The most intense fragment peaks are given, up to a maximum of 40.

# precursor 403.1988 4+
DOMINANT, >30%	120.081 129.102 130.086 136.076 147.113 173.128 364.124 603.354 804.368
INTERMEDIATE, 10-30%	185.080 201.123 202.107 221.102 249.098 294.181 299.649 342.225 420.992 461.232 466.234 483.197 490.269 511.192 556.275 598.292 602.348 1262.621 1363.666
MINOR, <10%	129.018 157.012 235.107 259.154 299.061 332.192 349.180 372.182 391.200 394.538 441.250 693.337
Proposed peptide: NDQAHISFVHEANK [99%]
Modifications: none | Chemical formula: C69H104N22O23 | Calculated mass: 1608.7645 Da | Precursor mass error: +1.0 ppm | Explained intensity: 32% | Backbone bonds with an ion: 7 of 13 | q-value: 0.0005 | Measured neutral mass: 1608.766 Da | Order not shown by the fragments: N1-A4, H5-I6, S7-F8, A12-N13
Annotated peaks:
* 120.081 = immonium F
* 129.102 = y1-H2O
* 130.086 = y1-NH3
* 147.113 = y1
* 299.649 = y5²⁺
* 332.192 = y3
* 349.180 = y6²⁺
* 394.538 = y10³⁺
* 461.232 = y4
* 466.234 = y8²⁺
* 598.292 = y5
* 1363.666 = y12-NH3

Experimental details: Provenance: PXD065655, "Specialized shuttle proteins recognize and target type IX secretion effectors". The sample was prepared from Flavobacterium johnsoniae. Digestion protease: trypsin. The experiment used Q Exactive Plus as its mass spectrometer. Note that fragments of known charge are reported as if singly charged.